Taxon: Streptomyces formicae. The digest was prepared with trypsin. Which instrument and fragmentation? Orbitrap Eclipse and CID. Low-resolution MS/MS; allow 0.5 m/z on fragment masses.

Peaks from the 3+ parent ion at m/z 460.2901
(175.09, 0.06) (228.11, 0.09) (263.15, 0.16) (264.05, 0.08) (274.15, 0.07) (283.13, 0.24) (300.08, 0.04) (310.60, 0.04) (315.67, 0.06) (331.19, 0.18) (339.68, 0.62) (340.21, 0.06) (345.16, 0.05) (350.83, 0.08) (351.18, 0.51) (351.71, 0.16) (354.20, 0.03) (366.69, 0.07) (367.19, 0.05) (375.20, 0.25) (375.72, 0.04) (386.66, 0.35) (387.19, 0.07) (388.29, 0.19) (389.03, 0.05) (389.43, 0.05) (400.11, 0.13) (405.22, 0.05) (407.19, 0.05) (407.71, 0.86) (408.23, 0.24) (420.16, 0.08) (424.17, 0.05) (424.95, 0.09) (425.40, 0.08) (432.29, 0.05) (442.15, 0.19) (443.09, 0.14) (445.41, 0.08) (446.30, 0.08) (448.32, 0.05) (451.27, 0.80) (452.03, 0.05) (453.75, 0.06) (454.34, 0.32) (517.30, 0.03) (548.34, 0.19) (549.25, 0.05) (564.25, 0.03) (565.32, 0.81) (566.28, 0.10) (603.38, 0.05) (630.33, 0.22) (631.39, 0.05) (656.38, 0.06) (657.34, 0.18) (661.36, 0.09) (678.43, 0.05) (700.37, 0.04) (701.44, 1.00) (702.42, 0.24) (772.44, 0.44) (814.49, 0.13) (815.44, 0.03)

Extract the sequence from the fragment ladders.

Since the precursor at m/z 460.2901 has charge 3+, its neutral mass is 1377.848 Da.

y-ion series, C-terminus onward, starting at 19.018 (water plus a proton):
y1 451.27: +432.25 = K(+304.21)
y2 565.32: +114.05 = N
y3 678.43: +113.11 = L/I
Last y ion to MH+: 700.43 = an open gap

b ions, from the N-terminus, starting at a proton (1.007):
b1 420.16: +419.15 = D with the terminal +304.21
b2 517.30: +97.14 = P
b3 630.33: +113.03 = L/I
b4 701.44: +71.11 = A
b5 814.49: +113.05 = L/I
Last b -> MH+ - H2O (whole peptide): 546.36 = a gap consistent with K(+304.21) + N

Assigned peptide (tmtpro)-DPLALNK(tmtpro), theoretical mass 1377.848 Da. The masses do not tell L from I, so that choice is not read from the ladders.

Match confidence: 0.99
Annotated peaks:
283.13,y2++
339.68,y3++
351.18,b4++
375.20,y4++
407.71,b5++
420.16,b1
451.27,y1
454.34,p-H2O+++
517.30,b2
548.34,y2-NH3
549.25,y2-NH3 13C
565.32,y2
566.28,y2 13C
630.33,b3
631.39,b3 13C
661.36,y3-NH3
678.43,y3
701.44,b4
702.42,b4 13C
814.49,b5
815.44,b5 13C